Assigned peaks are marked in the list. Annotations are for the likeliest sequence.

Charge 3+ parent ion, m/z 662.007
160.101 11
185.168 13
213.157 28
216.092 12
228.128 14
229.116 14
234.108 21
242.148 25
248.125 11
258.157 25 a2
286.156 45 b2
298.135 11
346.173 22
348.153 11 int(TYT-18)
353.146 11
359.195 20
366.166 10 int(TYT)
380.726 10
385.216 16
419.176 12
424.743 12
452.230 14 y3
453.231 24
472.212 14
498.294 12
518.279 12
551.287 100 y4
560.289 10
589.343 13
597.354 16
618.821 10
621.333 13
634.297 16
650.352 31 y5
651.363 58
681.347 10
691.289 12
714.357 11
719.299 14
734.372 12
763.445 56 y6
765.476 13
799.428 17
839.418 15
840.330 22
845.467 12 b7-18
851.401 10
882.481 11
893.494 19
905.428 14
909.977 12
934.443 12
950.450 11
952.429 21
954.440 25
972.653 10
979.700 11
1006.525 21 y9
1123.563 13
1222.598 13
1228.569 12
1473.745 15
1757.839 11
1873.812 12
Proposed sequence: VWVTYTLDGGELVVNYR
Est. probability: 0.90
Modified residues: none | Formula: C92H138N22O27 | Calculated mass: 1983.0102 Da | Bond coverage: 6 of 16 | From protein: Galactose mutarotase (Galm, Q66HG4) | Residues: 146-162 | Observed mass: 1982.999 Da | Stretches of unproven order: V1-W2, V3-D8, G9-E11, N15-R17

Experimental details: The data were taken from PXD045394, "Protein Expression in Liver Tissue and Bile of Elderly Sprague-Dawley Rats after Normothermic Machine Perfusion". The sample derives from Rattus norvegicus. The sample: strain: Sprague-Dawley; material: liver tissue. The protease here was trypsin. Spectra from impact II.